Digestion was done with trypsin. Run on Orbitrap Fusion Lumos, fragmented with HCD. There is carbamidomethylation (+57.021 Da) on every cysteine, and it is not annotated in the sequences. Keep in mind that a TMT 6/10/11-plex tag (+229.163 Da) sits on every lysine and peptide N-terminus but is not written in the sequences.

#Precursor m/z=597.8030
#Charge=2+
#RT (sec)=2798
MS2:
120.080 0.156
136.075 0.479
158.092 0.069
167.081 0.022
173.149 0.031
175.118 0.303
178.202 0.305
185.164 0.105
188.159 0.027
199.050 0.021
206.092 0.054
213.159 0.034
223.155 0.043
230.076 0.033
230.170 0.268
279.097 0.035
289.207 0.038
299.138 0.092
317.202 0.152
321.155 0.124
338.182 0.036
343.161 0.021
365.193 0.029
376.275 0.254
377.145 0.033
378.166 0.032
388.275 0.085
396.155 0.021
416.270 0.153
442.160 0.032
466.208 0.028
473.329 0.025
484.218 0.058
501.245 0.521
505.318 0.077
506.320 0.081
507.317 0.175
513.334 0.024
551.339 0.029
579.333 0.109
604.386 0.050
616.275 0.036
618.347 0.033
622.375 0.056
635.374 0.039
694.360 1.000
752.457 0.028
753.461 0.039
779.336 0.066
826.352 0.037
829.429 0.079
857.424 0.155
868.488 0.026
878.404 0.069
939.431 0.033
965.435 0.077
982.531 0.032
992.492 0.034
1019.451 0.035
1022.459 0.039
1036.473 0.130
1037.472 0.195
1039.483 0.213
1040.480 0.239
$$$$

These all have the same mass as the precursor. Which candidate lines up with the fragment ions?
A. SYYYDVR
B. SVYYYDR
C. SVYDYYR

Which one? C, SVYDYYR.

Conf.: 0.99
Fragment assignments:
136.075  immonium Y
158.092  y1-NH3+
175.118  y1+
230.170  whole tag
279.097  int(YD)
289.207  a1+
317.202  b1+
321.155  y2-NH3+
338.182  y2+
378.166  int(VYD)
388.275  a2+
416.270  b2+
442.160  int(YDY)
484.218  y3-NH3+
501.245  y3+
551.339  a3+
579.333  b3+
616.275  y4+
694.360  b4+
779.336  y5+
829.429  a5+
857.424  b5+
878.404  y6+